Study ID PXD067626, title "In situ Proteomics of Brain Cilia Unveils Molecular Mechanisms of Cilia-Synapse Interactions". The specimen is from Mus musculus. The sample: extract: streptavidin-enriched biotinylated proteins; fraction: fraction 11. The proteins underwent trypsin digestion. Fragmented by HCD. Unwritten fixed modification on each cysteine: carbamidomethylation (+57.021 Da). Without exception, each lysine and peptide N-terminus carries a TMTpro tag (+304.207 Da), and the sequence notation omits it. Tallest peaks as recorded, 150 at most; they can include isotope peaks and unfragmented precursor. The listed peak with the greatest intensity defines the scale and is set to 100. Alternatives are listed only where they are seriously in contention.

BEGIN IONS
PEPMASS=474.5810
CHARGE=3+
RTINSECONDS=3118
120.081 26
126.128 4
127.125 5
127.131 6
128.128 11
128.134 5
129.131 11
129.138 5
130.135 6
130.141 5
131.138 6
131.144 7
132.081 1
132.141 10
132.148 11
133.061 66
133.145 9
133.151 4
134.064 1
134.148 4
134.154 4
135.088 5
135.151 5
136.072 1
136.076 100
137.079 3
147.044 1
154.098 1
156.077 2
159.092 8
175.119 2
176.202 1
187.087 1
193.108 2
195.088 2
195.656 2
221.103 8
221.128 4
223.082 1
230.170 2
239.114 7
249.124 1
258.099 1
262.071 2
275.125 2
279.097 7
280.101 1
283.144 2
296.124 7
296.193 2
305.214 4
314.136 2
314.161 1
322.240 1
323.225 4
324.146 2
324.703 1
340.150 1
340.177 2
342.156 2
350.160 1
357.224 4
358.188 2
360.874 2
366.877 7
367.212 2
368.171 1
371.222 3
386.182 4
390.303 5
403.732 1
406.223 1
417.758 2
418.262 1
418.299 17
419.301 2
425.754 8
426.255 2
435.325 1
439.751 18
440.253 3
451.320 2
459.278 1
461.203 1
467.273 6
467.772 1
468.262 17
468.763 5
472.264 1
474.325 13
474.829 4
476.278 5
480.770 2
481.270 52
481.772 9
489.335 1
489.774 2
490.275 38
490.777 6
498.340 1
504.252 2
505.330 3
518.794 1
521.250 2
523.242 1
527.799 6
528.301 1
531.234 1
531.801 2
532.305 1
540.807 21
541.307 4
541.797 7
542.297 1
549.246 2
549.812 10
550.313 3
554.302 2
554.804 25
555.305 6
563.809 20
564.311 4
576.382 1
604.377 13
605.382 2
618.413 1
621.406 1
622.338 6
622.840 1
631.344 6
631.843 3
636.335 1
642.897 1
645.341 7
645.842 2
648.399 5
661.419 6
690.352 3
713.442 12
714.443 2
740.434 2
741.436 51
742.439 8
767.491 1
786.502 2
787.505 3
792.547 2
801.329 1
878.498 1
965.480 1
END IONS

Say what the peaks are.
y2 +YN (296.12); b1 +I (418.30); b2 +W (604.38); b3 +H (741.44); b3++ (371.22); b4 +H (878.50); b4++ (439.75); b5++ +T (490.28); b6++ +F (563.81); b7++ +Y (645.34); y2-NH3 (279.10); y6-NH3 (801.33); b5-H2O++ (481.27); b6-H2O++ (554.80); b7-H2O++ (636.34); a1 (390.30); a2 (576.38); a3 (713.44); internal-HT-H2O (221.10); internal-TF-CO (221.13); internal-HT (239.11); internal-TF (249.12); internal-HH (275.13); internal-WH (324.15); internal-HTF-H2O (368.17); internal-HTF (386.18); internal-WHH (461.20); internal-HHTF (523.24); internal-HTFY (549.25); Imm-F (120.08); Imm-Y (136.08); Imm-W (159.09); whole tag (305.21); reporter (126.13); reporter (127.13); reporter (127.13); reporter (128.13); reporter (128.13); reporter (129.13); reporter (129.14); reporter (130.14); reporter (130.14); reporter (131.14); reporter (131.14); reporter (132.14); reporter (132.15); reporter (133.15); reporter (133.15); reporter (134.15); reporter (134.15); reporter (135.15); Imm-Y 13C (137.08); y2-NH3 13C (280.10); b1 13C (419.30); b4++ 13C (440.25); b5-H2O++ 13C (481.77); b5++ 13C (490.78); b6-H2O++ 13C (555.31); b6++ 13C (564.31); b2 13C (605.38); b7++ 13C (645.84); a3 13C (714.44); b3 13C (742.44)

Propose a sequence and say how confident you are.
IWHHTFYN
Assignment confidence: 98%

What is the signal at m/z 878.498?
The peak at m/z 878.498 is b4: the first 4 residues (IWHH), charge 1+.

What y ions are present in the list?
y2.